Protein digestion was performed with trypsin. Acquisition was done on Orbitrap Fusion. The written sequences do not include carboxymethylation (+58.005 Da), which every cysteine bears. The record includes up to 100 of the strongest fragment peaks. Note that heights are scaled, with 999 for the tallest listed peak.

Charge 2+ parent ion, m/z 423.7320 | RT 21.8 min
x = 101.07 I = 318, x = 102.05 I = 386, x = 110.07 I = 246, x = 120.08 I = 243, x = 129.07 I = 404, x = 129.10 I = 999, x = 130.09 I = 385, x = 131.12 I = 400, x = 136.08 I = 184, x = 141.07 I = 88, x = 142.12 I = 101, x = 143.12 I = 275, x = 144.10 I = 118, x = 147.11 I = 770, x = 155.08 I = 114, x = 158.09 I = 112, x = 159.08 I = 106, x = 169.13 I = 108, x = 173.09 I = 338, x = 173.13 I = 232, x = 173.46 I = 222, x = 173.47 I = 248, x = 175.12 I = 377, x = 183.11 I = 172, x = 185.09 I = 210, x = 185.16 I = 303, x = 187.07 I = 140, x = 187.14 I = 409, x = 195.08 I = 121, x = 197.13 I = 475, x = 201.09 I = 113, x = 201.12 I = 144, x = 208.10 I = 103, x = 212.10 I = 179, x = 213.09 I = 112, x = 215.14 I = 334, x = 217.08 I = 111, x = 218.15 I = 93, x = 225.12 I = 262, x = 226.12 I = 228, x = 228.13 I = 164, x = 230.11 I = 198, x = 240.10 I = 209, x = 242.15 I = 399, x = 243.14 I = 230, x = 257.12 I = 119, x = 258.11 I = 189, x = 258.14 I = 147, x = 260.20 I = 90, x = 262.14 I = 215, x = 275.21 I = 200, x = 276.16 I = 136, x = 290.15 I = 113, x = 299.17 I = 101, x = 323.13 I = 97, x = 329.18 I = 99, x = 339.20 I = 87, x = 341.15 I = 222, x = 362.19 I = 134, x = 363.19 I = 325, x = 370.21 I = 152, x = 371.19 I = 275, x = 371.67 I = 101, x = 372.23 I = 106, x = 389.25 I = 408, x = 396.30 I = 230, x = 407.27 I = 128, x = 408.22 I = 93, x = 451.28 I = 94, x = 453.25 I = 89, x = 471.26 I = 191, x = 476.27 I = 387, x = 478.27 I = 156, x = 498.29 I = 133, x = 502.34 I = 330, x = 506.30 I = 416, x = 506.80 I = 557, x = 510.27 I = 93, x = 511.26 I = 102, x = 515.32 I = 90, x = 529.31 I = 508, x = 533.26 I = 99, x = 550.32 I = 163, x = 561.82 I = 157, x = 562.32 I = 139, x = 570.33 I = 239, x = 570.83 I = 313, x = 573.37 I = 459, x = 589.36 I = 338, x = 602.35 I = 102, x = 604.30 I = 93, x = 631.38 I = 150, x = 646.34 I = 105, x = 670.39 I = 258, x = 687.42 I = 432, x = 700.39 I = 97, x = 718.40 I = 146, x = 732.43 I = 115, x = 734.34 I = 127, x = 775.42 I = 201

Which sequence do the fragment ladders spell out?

The neutral mass calculated from the precursor m/z 423.7320 and charge 2+ is 845.449 Da.

y ions read from the C-terminal end; the starting point is water plus a proton (19.018):
y1 147.11: +128.09 = K
y2 276.16: +129.05 = E
y3 363.19: +87.03 = S
y4 476.27: +113.08 = L/I
y5 589.36: +113.09 = L/I
y6 718.40: +129.04 = E
y7 775.42: +57.02 = G
Remainder from the last y ion to MH+: 71.04 = A

Stepping through the b ions from the N-terminus, beginning from a proton (1.007):
b(n) 129.07: +128.06 = a gap that could be Q, or A + G
b(n) 258.11: +129.04 = E
b(n) 371.19: +113.08 = L/I

Match: AGEILSEK, calculated mass 845.449 Da. The mass differences alone cannot distinguish L from I.

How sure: high
Other candidates: AGELISEK, very low
Annotation under the best match:
101.07,a2
102.05,immonium E
129.07,b2
129.10,y1-H2O
130.09,y1-NH3
147.11,y1
230.11,a3
240.10,b3-H2O
258.11,b3
258.14,y2-H2O
276.16,y2
363.19,y3
371.19,b4
476.27,y4
589.36,y5
700.39,y6-H2O
718.40,y6
775.42,y7